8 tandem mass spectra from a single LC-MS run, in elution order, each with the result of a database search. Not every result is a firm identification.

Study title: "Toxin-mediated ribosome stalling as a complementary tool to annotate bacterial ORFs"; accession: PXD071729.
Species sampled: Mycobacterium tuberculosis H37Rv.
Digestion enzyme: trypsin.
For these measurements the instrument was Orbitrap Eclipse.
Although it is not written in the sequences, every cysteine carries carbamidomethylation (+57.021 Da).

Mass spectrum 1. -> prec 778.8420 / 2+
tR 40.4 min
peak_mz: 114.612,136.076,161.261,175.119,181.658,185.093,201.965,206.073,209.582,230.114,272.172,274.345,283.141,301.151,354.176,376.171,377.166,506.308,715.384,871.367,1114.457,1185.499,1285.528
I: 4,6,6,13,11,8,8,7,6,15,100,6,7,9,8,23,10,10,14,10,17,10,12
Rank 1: SAAAAAGADEW[Dioxidation]HDPR - probable
Modified residues: dioxidation on W11
Chemical formula: C64H93N21O25
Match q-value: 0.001
Species: Mycobacterium tuberculosis
Peak labels: 175.119 = y1 | 230.114 = b3 | 272.172 = y2 | 283.141 = b4-H2O | 301.151 = b4 | 354.176 = b5-H2O | 871.367 = y6 | 1114.457 = y9 | 1185.499 = y10

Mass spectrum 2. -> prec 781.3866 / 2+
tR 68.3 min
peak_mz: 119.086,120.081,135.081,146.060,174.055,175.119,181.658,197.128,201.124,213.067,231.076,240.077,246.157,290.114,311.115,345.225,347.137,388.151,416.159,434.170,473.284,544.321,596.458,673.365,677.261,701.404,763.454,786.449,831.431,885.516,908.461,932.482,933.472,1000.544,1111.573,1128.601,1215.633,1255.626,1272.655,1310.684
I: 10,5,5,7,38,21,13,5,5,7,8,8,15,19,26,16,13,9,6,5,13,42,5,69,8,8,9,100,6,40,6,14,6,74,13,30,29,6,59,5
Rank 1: AW[Dioxidation]GSQDVIEAQVAR - probable
Modified residues: dioxidation on W2
Chemical formula: C66H104N20O24
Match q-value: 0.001
Species: Mycobacterium tuberculosis
Peak labels: 175.119 = y1 | 246.157 = y2 | 290.114 = b2 | 345.225 = y3 | 347.137 = b3 | 416.159 = b4-H2O | 434.170 = b4 | 473.284 = y4 | 544.321 = y5 | 673.365 = y6 | 677.261 = b6 | 786.449 = y7 | 885.516 = y8 | 1000.544 = y9 | 1111.573 = y10-NH3 | 1128.601 = y10 | 1215.633 = y11 | 1255.626 = y12-NH3 | 1272.655 = y12

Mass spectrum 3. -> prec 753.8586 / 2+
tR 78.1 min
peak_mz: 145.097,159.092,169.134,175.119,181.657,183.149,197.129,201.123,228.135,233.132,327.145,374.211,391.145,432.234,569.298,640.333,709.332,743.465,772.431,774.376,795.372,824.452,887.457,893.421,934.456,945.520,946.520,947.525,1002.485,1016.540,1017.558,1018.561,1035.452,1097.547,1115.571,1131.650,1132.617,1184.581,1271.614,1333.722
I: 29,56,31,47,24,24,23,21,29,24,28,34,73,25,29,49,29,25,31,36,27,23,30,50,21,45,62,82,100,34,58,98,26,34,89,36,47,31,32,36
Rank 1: M[Oxidation]GWIDDEQLVQR via the M+1 peak - possible; MGW[Oxidation]IDDEQLVQR via the M+1 peak - unlikely
Species: Mycobacterium tuberculosis
Peak labels (top candidate): 159.092 = imm. W | 175.119 = y1 | 327.145 = b3-CH4SO | 391.145 = b3 | 772.431 = y6 | 887.457 = y7 | 1002.485 = y8 | 1115.571 = y9

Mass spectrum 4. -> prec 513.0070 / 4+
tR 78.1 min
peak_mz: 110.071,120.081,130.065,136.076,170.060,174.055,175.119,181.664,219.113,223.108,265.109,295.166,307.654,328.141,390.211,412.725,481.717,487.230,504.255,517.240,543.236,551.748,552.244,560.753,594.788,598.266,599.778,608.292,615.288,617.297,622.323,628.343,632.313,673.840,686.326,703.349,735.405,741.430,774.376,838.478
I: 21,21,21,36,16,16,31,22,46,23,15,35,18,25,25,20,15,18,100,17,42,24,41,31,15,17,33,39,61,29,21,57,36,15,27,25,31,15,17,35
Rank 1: W[Trp->Kynurenin]HDPWVHASLLAQNNTR - probable
Modified residues: oxidation to kynurenine on W1
Chemical formula: C91H133N29O26
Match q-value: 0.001
Species: Mycobacterium tuberculosis
Peak labels: 110.071 = imm. H | 175.119 = y1 | 307.654 = y5-H2O^2 | 328.141 = b2 | 390.211 = y3 | 481.717 = b7^2 | 487.230 = y4-NH3 | 504.255 = y4 | 517.240 = b8^2 | 551.748 = b9-H2O^2 | 560.753 = b9^2 | 608.292 = b10-H2O^2 | 615.288 = y5-NH3 | 617.297 = b10^2 | 632.313 = y5 | 673.840 = b11^2 | 686.326 = y6-NH3 | 703.349 = y6

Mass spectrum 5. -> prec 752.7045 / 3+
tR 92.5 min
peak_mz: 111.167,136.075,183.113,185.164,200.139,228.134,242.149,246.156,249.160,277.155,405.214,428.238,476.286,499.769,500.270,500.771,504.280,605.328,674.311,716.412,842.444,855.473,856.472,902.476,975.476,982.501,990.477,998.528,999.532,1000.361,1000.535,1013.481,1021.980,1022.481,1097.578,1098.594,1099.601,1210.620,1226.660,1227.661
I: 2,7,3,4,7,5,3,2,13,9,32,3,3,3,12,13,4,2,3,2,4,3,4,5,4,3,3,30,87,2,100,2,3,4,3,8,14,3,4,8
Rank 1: VLNDGLDAVM[Oxidation]HVLTSPSEDAR via the M+1 peak - possible
Peak labels: 185.164 = a2 | 246.156 = y2 | 674.311 = y6 | 975.476 = y9 | 1013.481 = y19-NH3^2 | 1021.980 = y19^2 | 1022.481 = y19^2 13C

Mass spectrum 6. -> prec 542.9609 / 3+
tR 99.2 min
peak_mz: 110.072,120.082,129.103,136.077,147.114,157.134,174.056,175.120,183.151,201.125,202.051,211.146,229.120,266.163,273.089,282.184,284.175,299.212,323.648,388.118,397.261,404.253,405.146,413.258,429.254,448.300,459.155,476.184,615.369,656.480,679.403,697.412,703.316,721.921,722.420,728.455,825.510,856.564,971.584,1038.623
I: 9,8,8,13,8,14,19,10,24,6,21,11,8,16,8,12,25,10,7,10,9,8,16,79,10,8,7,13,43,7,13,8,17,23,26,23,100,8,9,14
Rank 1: W[Dioxidation]ADALGGVPLAFIHK - probable
Modified residues: dioxidation on W1
Chemical formula: C77H115N19O20
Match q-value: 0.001
Species: Mycobacterium tuberculosis
Peak labels: 110.072 = imm. H | 120.082 = imm. F | 129.103 = y1-H2O | 147.114 = y1 | 183.151 = int PL-CO | 211.146 = int PL | 266.163 = y2-H2O | 282.184 = int PLA | 284.175 = y2 | 397.261 = y3 | 405.146 = b3 | 413.258 = y7^2 | 429.254 = int PLAF | 476.184 = b4 | 615.369 = y5 | 679.403 = int PLAFIH | 703.316 = b7 | 728.455 = y6 | 825.510 = y7 | 1038.623 = y10

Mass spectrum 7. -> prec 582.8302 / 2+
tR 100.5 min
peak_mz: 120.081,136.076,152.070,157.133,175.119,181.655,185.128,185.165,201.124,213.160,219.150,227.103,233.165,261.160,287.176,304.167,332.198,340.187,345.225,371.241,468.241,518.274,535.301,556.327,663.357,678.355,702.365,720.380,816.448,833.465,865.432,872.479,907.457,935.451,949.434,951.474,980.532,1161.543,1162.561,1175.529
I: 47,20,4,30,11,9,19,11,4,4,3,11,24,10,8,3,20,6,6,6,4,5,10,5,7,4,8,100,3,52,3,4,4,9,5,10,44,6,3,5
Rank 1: ALFLGQW[Trp->Kynurenin]GLR - probable
Modified residues: oxidation to kynurenine on W7
Chemical formula: C55H85N15O13
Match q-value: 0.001
Species: Mycobacterium tuberculosis
Peak labels: 120.081 = imm. F | 157.133 = a2 | 175.119 = y1 | 185.128 = b2 | 233.165 = int LF-CO | 261.160 = int LF | 332.198 = b3 | 345.225 = y3 | 518.274 = y4-NH3 | 535.301 = y4 | 663.357 = y5 | 720.380 = y6 | 833.465 = y7 | 980.532 = y8

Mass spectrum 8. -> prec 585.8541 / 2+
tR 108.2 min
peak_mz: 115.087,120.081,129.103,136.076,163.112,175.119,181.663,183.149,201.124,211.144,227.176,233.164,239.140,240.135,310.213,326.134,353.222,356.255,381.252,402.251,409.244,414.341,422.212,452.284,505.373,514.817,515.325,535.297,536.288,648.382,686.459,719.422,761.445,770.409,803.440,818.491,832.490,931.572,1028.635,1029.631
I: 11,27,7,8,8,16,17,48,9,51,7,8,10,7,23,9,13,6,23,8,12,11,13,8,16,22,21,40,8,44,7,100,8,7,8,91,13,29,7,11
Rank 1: AAPLVAILW[Trp->Kynurenin]GR - probable
Modified residues: oxidation to kynurenine on W9
Chemical formula: C55H91N15O13
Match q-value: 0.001
Species: Mycobacterium tuberculosis
Peak labels: 115.087 = a2 | 175.119 = y1 | 183.149 = int PL-CO | 211.144 = int PL | 227.176 = int IL | 240.135 = b3 | 310.213 = int PLV | 353.222 = b4 | 381.252 = int APLV | 422.212 = y3 | 452.284 = b5 | 514.817 = y9^2 | 535.297 = y4 | 648.382 = y5 | 719.422 = y6 | 818.491 = y7 | 931.572 = y8 | 1028.635 = y9